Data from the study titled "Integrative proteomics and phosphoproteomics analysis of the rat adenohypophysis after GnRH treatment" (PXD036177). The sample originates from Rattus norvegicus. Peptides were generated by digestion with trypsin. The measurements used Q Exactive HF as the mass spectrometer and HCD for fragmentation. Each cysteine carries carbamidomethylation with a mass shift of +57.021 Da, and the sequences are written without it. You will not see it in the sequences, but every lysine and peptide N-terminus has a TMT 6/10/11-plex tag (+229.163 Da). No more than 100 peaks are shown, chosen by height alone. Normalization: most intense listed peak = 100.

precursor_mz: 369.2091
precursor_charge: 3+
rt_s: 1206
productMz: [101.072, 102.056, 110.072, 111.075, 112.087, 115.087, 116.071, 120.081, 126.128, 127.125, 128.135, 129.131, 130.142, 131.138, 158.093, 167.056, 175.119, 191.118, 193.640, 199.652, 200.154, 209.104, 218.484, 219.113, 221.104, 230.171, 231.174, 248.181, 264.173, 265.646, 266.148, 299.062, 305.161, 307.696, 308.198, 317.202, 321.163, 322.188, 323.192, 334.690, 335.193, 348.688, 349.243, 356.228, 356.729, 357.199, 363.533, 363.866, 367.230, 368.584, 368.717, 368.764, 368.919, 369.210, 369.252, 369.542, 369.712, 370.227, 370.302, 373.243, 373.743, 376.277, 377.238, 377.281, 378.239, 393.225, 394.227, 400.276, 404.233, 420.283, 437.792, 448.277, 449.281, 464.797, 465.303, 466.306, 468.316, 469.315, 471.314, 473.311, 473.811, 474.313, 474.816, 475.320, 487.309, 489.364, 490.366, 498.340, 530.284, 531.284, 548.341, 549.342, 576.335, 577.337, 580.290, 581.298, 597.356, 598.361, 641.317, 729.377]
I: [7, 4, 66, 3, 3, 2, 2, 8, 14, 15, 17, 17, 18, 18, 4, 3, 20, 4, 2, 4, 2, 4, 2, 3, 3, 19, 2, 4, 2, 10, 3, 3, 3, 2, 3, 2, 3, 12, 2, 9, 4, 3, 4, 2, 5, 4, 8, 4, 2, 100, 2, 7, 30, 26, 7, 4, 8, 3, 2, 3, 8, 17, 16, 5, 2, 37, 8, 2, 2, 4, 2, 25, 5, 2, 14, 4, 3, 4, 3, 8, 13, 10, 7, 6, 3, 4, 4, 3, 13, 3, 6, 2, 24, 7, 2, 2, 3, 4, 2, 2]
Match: FAQHAFR (prob. 99%)
Modifications: only the fixed ones; Precursor error: +2.1 ppm; Matched intensity: 57%; Cleavages seen: 6 of 6
Annotation: 101.072 Q immonium; 110.072 H immonium; 111.075 H immonium iso1; 112.087 R-NH3 immonium; 120.081 F immonium; 126.128 reporter ion; 127.125 reporter ion; 128.135 reporter ion; 129.131 reporter ion; 130.142 reporter ion; 131.138 reporter ion; 158.093 y1-NH3; 175.119 y1; 191.118 internal-AF-CO; 209.104 internal-HA; 219.113 internal-AF; 230.171 cleaved tag; 231.174 cleaved tag iso1; 265.646 y4²⁺; 266.148 y4²⁺ iso1; 305.161 y2-NH3; 321.163 y5-NH3²⁺; 322.188 y2; 323.192 y2 iso1; 348.688 b4-NH3²⁺; 349.243 a1; 357.199 b4²⁺; 363.533 precursor-NH3³⁺; 363.866 precursor-NH3³⁺ iso1; 369.210 precursor³⁺; 369.542 precursor³⁺ iso1; 377.238 b1; 378.239 b1 iso1; 393.225 y3; 394.227 y3 iso1; 420.283 a2; 448.277 b2; 449.281 b2 iso1; 530.284 y4; 531.284 y4 iso1; 548.341 a3; 549.342 a3 iso1; 576.335 b3; 577.337 b3 iso1; 641.317 y5-NH3; 729.377 y6